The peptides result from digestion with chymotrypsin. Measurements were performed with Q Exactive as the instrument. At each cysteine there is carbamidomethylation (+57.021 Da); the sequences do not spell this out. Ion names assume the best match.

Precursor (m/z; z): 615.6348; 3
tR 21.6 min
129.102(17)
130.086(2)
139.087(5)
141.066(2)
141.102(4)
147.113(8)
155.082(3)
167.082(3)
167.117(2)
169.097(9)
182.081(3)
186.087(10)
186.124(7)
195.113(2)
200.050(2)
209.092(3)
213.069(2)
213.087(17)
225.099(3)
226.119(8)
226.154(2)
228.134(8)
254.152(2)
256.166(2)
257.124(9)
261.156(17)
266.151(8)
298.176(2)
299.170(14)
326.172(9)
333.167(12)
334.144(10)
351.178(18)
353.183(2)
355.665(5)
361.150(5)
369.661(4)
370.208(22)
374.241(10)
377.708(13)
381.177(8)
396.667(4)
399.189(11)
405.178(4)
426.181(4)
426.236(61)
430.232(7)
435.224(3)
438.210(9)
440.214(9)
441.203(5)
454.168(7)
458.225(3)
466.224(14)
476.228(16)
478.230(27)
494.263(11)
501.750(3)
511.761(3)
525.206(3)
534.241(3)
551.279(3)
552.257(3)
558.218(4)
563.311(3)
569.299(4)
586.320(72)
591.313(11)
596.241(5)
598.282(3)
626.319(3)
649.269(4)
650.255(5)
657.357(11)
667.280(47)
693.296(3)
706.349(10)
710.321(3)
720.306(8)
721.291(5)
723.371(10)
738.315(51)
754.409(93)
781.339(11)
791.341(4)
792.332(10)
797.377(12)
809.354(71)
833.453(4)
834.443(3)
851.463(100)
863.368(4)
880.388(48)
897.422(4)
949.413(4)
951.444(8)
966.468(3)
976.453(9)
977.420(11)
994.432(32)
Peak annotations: y1-H2O (129.102) | y1-NH3 (130.086) | internal PA-CO (141.102) | y1 (147.113) | internal PP-CO (167.117) | internal PA (169.097) | internal AN (186.087) | a2 (186.124) | internal PP (195.113) | internal PD (213.087) | internal HS (225.099) | internal IN (228.134) | internal AAN (257.124) | y2 (261.156) | internal PPA (266.151) | internal PDI (326.172) | b3-H2O (333.167) | b6 2+ (334.144) | b3 (351.178) | b7-NH3 2+ (361.150) | b7 2+ (369.661) | y3 (374.241) | y7 2+ (377.708) | internal PAPD (381.177) | b8-NH3 2+ (396.667) | b8 2+ (405.178) | y8 2+ (426.236) | b4 (438.210) | internal PDIN (440.214) | internal HSND (454.168) | internal PPAPD (478.230) | internal PAPDI (494.263) | b5-H2O (534.241) | b5 (552.257) | y5-NH3 (569.299) | y5 (586.320) | internal PPAPDI (591.313) | b6-H2O (649.269) | b6-NH3 (650.255) | y6 (657.357) | b6 (667.280) | a7 (710.321) | b7-H2O (720.306) | b7-NH3 (721.291) | b7 (738.315) | y7 (754.409) | b8-H2O (791.341) | b8-NH3 (792.332) | b8 (809.354) | y8-H2O (833.453) | y8-NH3 (834.443) | y8 (851.463) | b9-NH3 (863.368) | b9 (880.388) | b10 (994.432)
Top hit: NVHSNDAAANPPAPDINK - 99%
PTMs: none | Calculated monoisotopic mass: 1843.8813 Da | Precursor mass error: +0.7 ppm | Intensity explained: 78% | Cleavages seen: 14 of 17 | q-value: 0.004 | Observed mass: 1843.883 Da | Specificity: one end was not made by the enzyme | Residues whose order the peaks leave open: N1-H3, P14-D15